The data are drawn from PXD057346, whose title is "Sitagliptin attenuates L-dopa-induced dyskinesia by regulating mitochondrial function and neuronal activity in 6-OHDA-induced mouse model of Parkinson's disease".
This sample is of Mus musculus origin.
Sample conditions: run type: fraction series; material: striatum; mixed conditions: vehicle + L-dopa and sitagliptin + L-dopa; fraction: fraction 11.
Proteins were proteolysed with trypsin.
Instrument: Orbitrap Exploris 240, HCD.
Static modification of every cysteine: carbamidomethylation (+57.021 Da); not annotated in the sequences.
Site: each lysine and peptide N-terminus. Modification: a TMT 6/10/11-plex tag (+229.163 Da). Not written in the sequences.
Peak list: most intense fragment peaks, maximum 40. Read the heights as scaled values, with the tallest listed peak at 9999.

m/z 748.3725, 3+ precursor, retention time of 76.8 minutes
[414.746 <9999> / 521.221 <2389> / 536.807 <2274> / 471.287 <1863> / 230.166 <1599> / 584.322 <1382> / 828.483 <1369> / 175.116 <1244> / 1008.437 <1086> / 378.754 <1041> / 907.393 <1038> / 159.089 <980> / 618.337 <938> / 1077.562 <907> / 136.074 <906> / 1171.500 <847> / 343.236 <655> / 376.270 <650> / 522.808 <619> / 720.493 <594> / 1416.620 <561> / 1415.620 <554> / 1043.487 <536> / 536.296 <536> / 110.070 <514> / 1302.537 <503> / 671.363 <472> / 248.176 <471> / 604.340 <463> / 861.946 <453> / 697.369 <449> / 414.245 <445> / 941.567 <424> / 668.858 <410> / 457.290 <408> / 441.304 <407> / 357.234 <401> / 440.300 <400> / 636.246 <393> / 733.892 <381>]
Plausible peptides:
#1 KGAD[-18.0106]IM[+15.9949]YTGTLDCWR	0.85
#2 something unlisted	0.15
Elemental formula: C93[13C]8H157N23[15N]2O28S2
Error: -14.4 ppm
Explained intensity: 36%
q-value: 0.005
Source protein: ADP/ATP translocase 1 (Slc25a4, P48962)
Position in protein: 245-259
Neutral mass: 2242.096 Da
Explained peaks: 136.07: imm(Y) | 159.09: imm(W) | 175.12: y1 | 230.17: tag ion | 521.22: y3 | 536.81: b6 2+ | 618.34: b7 2+ | 636.25: y4 | 668.86: b8 2+ | 697.37: b9 2+ | 861.95: b12 2+ | 907.39: y7 | 1008.44: y8 | 1171.50: y9